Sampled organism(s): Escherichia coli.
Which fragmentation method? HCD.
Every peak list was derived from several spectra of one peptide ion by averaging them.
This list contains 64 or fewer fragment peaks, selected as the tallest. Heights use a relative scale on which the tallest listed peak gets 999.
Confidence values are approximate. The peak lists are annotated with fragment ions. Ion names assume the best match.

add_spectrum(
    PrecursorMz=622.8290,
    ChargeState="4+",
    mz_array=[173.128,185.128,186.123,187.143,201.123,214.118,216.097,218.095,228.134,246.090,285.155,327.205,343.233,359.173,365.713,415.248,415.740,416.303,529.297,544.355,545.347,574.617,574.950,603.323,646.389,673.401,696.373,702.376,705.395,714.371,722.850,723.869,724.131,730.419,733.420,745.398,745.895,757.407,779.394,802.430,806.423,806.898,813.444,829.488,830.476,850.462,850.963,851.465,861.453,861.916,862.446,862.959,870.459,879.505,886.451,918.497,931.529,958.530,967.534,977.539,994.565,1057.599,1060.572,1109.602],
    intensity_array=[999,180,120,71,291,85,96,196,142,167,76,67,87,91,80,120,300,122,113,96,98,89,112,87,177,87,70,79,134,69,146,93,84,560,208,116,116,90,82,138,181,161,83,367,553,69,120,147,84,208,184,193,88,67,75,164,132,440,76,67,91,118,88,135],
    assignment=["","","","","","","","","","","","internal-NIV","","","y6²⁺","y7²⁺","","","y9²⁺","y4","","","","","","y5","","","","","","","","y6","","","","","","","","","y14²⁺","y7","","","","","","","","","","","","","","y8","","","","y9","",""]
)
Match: KDGAALGYSHGFNIVEVGEQIRK
Chance of being right: 90%
Modifications: none; Chemical formula: C110H174N32O34; Cleavages seen: 7 of 22; From protein: Ketol-acid reductoisomerase (NADP(+)) (ilvC, P05793); Protein positions: 123-145; Order not fixed by the main ion series: K1-S9, H10-I14, Q20-K23